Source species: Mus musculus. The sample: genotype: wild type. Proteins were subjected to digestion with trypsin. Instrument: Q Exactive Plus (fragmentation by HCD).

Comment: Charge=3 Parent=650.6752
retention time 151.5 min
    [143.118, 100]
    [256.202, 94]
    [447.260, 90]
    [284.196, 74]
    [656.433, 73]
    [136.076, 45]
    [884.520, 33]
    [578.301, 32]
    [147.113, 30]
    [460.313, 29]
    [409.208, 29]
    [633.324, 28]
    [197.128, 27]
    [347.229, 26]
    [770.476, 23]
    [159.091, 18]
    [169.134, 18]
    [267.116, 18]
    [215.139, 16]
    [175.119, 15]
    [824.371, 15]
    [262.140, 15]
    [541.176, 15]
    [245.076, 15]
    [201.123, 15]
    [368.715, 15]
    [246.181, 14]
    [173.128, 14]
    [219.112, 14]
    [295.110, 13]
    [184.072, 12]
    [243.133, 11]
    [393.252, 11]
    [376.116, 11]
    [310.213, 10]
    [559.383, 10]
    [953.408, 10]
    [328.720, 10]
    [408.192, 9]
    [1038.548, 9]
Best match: [+57.0215]-ILYMMDEINNPVLTVK [leaning, 75%]
Measured neutral mass: 1949.004 Da
Explained peaks:
    [143.118, 100] <a1>
    [256.202, 94] <a2>
    [447.260, 90] <b3>
    [284.196, 74] <b2>
    [656.433, 73] <y6>
    [136.076, 45] <Y immonium>
    [884.520, 33] <y8>
    [578.301, 32] <b4>
    [147.113, 30] <y1>
    [460.313, 29] <y4>
    [409.208, 29] <?>
    [633.324, 28] <?>
    [197.128, 27] <int PV>
    [347.229, 26] <y3>
    [770.476, 23] <y7>
    [159.091, 18] <?>
    [169.134, 18] <int PV-CO>
    [267.116, 18] <int YM-CO>
    [215.139, 16] <int LT>
    [175.119, 15] <?>
    [824.371, 15] <b6>
    [262.140, 15] <?>
    [541.176, 15] <int YMMD>
    [245.076, 15] <int DE>
    [201.123, 15] <int TV>
    [368.715, 15] <?>
    [246.181, 14] <y2>
    [173.128, 14] <int TV-CO>
    [219.112, 14] <?>
    [295.110, 13] <int YM>
    [184.072, 12] <?>
    [243.133, 11] <int EI>
    [393.252, 11] <?>
    [376.116, 11] <int MDE>
    [310.213, 10] <int PVL>
    [559.383, 10] <y5>
    [953.408, 10] <b7>
    [328.720, 10] <y6++>
    [408.192, 9] <int LYM>
    [1038.548, 9] <?>